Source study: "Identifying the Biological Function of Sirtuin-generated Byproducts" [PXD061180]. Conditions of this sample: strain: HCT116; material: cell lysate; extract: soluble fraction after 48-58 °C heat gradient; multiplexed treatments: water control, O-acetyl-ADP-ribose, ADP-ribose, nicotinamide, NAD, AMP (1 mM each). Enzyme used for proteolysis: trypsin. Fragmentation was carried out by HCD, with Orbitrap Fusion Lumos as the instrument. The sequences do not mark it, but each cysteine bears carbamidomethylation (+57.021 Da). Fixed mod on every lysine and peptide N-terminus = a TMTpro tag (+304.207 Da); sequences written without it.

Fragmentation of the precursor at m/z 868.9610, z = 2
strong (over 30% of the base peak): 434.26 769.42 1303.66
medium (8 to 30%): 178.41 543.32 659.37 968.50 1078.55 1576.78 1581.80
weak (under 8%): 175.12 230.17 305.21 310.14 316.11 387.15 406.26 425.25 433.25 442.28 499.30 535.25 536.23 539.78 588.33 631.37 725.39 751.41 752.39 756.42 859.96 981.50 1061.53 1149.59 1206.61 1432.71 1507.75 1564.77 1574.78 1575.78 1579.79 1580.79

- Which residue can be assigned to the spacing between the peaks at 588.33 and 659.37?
  Here the gap is 71.04, a match for alanine (A) with its residue mass of 71.04.

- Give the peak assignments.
  - 175.12: y1 +R
- 442.28: y4 +PAV
- 543.32: y5 +T
- 769.42: y7 +PE
- 981.50: y9 +PD
- 1078.55: y10 +P
- 539.78: y10 2+
- 1149.59: y11 +A
- 1206.61: y12 +G
- 1303.66: y13 +P
- 434.26: b1 +E
- 588.33: b3 +PG
- 659.37: b4 +A
- 756.42: b5 +P
- 968.50: b7 +PD
- 425.25: y4-NH3
- 751.41: y7-H2O
- 752.39: y7-NH3
- 1061.53: y10-NH3
- 406.26: a1
- 631.37: a4
- 859.96: precursor-H2O 2+
- 310.14: internal PPD
- 535.25: internal PGAPPD
- 536.23: internal PPDPE
- 305.21: cleaved tag

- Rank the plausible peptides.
  EPGAPPDPETPAVR
Match confidence: 0.99

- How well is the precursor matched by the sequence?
  The calculated value is m/z 868.9606, and the resulting error is +0.5 ppm.

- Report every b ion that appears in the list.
  b1, b3, b4, b5 and b7.